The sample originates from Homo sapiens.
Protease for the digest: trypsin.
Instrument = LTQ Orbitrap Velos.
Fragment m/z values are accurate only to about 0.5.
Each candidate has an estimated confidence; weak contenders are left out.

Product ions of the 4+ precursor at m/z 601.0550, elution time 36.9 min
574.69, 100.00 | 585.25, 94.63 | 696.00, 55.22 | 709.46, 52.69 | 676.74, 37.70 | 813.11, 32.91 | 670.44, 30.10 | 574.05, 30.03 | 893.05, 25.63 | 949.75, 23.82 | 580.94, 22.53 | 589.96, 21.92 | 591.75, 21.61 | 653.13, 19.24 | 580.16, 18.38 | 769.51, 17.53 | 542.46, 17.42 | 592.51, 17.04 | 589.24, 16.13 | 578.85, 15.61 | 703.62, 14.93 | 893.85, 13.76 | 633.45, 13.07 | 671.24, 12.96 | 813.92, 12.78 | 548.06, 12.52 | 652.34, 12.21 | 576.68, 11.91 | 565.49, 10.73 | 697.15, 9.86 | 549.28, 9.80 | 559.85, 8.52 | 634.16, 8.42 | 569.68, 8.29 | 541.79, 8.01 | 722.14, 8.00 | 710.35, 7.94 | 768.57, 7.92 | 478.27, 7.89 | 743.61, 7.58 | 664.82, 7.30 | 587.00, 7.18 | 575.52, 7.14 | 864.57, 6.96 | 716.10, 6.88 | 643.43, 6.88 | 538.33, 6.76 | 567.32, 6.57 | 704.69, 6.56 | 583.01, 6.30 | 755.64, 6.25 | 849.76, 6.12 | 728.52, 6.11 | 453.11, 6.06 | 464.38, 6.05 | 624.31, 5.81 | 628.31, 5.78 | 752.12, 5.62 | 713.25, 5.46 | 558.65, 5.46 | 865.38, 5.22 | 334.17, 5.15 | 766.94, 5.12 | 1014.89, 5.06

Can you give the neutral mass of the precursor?
2400.191 Da, which is the difference m/z − 1.00728 multiplied by 4.

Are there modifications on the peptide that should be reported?
Yes. To report: oxidation on M1 and carbamidomethylation on C6.

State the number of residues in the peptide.
20 amino acid residues.

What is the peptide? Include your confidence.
{"M[Oxidation]KVELC[Carbamidomethyl]SFSGYKIYPGHGRR": "secure"}

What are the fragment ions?
478.27 = y8++ | 542.46 = y9++ or y14+++ | 633.45 = y16+++ | 652.34 = y11++ | 676.74 = y17+++ | 696.00 = y12++ | 709.46 = y18+++ | 769.51 = y13++ | 813.11 = y14++ | 864.57 = b7 | 893.05 = y15++ | 949.75 = y16++

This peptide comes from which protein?
Large ribosomal subunit protein eL24 (RPL24, P83731), residues 1 to 20.

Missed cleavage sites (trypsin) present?
3, namely after K2, K12 and R19.

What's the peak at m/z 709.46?
Ion y18+++ is the peak at m/z 709.46: the last 18 residues (VELCSFSGYKIYPGHGRR), charge 3+.

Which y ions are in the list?
y8, y11, y12, y13, y14, y15, y16, y17 and y18.